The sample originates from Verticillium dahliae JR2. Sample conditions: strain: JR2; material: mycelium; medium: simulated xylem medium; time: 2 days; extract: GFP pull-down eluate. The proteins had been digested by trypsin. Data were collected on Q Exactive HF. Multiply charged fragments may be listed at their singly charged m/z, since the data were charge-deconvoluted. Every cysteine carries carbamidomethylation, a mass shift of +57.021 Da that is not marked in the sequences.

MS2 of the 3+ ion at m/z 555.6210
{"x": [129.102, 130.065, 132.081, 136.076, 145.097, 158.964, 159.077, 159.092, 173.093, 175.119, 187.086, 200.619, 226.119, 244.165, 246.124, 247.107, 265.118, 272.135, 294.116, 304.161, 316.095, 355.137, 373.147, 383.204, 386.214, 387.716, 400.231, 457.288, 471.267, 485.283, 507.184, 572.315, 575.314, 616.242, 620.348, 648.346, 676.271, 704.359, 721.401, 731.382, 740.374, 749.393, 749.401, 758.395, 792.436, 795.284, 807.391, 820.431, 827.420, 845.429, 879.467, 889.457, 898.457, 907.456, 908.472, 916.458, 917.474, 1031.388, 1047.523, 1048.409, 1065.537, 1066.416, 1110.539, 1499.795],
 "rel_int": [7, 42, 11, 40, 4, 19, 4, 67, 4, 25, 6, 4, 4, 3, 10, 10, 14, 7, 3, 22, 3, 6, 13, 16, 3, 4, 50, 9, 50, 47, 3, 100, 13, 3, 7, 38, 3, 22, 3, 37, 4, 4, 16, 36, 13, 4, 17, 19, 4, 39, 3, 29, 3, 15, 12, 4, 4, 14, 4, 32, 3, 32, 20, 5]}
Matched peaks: Imm-Y = 136.076; AT-28 internal = 145.097; TG internal = 159.077; Imm-W = 159.092; AT internal = 173.093; y1 = 175.119; y3(2+) = 200.619; PQ internal = 226.119; YT-18 internal = 247.107; YT internal = 265.118; y3-17 = 383.204; b4 = 386.214; y3 = 400.231; a5 = 457.288; y4 = 471.267; b5 = 485.283; y5 = 572.315; a6 = 620.348; b6 = 648.346; a7 = 721.401; b7-18 = 731.382; b7 = 749.393; y6 = 758.395; a8 = 792.436; b8 = 820.431; y7-18 = 827.420; y7 = 845.429; a9 = 879.467; b9-18 = 889.457; y8-18 = 898.457; b9 = 907.456; y8 = 916.458
Rank 1: RATGVYTASWTAPQR
Confidence: firm, 99%
PTMs: none; Chemical formula: C73H113N23O22; Calculated monoisotopic mass: 1663.8431 Da; Precursor error: -1.1 ppm; Matched intensity: 66%; Backbone bonds with an ion: 10 of 14; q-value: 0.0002; From protein: Gfo/Idh/MocA-like oxidoreductase N-terminal domain-containing protein (BJF96_g6071, A0A2J8C1F0); Location: 274-288; Order not fixed by the main ion series: R1-G4, P13-Q14